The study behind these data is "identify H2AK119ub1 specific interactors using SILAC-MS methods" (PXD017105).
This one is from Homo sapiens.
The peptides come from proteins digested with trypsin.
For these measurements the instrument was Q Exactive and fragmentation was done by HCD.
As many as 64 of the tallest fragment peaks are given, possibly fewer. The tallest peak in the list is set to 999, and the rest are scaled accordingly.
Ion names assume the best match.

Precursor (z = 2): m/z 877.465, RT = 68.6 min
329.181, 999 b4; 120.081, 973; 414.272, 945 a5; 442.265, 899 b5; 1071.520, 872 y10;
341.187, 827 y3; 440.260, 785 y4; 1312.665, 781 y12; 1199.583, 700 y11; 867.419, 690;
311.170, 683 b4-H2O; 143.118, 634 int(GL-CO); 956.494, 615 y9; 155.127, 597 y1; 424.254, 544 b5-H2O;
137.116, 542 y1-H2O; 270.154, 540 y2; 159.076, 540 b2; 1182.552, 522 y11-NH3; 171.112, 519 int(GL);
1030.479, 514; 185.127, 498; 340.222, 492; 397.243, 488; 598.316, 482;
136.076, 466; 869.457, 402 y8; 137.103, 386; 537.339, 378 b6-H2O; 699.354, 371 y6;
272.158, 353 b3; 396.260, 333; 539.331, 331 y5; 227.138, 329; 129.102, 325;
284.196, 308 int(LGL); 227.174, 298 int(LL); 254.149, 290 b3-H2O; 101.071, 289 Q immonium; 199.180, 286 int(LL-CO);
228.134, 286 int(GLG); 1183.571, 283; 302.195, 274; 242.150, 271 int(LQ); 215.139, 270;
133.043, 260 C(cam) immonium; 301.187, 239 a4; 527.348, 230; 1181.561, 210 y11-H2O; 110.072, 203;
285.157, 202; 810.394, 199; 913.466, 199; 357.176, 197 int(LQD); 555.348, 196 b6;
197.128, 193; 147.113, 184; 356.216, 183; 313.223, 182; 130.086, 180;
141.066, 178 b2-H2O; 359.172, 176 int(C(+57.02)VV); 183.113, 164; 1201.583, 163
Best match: TGLGLLQDSGLC(+57.02)VVADK(+8.01) [99%]
Monoisotopic mass: 1752.9171 Da
Share of listed intensity explained: 66%
Protein match: DNA-directed RNA polymerase I subunit RPA2 (POLR1B, Q9H9Y6)
Residues: 443-459
Neutral mass: 1752.915 Da
Residues the ladder does not order: T1-G2, G10-L11